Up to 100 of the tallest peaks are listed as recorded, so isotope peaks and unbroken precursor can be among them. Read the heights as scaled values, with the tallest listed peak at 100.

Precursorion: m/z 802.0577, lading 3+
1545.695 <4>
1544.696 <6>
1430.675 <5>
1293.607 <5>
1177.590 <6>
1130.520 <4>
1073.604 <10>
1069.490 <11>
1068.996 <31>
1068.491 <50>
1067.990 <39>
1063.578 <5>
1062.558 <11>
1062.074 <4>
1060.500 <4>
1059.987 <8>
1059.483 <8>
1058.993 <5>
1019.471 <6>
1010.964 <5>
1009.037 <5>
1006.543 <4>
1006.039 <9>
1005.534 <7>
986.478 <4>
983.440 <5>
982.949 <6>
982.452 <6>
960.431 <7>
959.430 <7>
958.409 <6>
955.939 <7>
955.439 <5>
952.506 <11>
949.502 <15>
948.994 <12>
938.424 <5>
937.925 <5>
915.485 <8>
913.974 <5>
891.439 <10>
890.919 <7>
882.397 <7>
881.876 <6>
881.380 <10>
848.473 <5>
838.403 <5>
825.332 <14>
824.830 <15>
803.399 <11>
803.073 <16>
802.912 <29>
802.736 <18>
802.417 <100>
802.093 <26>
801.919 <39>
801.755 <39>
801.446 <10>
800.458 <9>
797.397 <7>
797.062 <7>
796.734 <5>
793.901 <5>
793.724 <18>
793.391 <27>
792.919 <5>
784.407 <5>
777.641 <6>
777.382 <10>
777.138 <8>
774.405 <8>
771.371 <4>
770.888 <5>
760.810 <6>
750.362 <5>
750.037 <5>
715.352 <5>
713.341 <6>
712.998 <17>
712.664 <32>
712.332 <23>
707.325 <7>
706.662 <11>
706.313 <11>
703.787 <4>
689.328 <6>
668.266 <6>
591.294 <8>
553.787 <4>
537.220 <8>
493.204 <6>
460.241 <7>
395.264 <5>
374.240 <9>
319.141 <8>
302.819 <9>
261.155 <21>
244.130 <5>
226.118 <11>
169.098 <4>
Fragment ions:
261.155 → y2
374.240 → y3
915.485 → y8
1062.558 → y9
1177.590 → y10
715.352 → y12++
1544.696 → y13
890.919 → y15++
955.439 → y16++
1019.471 → y17++
1067.990 → y18++
712.332 → y18+++
959.430 → b17++
244.130 → y2-NH3
882.397 → y15-NH3++
1010.964 → y17-NH3++
1058.993 → y18-H2O++
1059.483 → y18-NH3++
591.294 → int. PQEHV
706.313 → int. PQEHVD
712.664 → y18+++ M+1
712.998 → y18+++ M+2
955.939 → y16++ M+1
1059.987 → y18-NH3++ M+1
1068.491 → y18++ M+1
1068.996 → y18++ M+2
1069.490 → y18++ M+3
1545.695 → y13 M+1
Proposed sequence: VGIPQEHVDHDDFDANQLLNK (99%)
PTMs: none | Molecular formula: C104H158N30O36 | Calculated monoisotopic mass: 2403.1455 Da | Precursor mass error: +2.4 ppm | Explained intensity: 33% | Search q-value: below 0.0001 | From protein: Disabled homolog 2 (Dab2, P98078) | Protein's organism: Mus musculus | Neutral mass: 2403.151 Da | Residues whose order the peaks leave open: V1-I3, H7-V8, H10-D11, D14-Q17, N20-K21

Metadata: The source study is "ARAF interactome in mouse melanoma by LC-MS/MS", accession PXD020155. Sample: Mus musculus. Proteolytic enzyme: trypsin. Instrument and fragmentation method: Q Exactive HF-X, HCD.